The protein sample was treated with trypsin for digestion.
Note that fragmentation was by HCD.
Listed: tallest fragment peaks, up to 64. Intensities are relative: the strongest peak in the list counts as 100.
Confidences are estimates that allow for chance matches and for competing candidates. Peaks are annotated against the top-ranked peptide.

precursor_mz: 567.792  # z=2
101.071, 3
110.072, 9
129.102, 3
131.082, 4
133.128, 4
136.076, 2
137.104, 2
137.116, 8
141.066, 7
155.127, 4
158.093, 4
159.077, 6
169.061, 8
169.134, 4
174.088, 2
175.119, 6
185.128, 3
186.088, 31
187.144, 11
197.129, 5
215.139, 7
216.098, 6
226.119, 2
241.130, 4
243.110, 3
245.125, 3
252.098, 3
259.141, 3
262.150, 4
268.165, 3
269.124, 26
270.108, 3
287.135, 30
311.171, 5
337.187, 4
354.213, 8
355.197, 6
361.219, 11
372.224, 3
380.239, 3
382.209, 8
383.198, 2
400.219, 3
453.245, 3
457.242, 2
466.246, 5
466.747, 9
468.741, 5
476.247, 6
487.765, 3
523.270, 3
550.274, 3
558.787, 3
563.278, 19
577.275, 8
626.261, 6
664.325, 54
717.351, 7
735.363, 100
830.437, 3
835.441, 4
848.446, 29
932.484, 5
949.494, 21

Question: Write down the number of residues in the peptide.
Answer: Length: 11 residues.

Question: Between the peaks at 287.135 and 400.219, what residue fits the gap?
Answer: That is a gap of 113.084, so it matches leucine or isoleucine (L/I) (residue mass 113.084).

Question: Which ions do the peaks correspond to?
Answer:
a2 158.09
b2-17 169.06
y1 175.12
LA internal 185.13
b2 186.09
TL-28 internal 187.14
TL-18 internal 197.13
TL internal 215.14
NT internal 216.10
y2-17 245.13
a3 259.14
y2 262.15
b3-18 269.12
b3-17 270.11
b3 287.14
y3 361.22
a4 372.22
b4-18 382.21
b4 400.22
b5-18 453.25
y9-18^2 466.25
y4 476.25
y10-18^2 523.27
precursor-18^2 558.79
y5 563.28
y6 664.33
y7-18 717.35
y7 735.36
y8-18 830.44
y8 848.45
y9 949.49

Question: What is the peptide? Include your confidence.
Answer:
1. ANTLATSDVSR | 0.99

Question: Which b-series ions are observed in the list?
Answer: b2, b3 and b4.

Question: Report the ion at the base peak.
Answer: The ion at m/z 735.363 is y7, corresponding to the last 7 residues (ATSDVSR), charge 1+.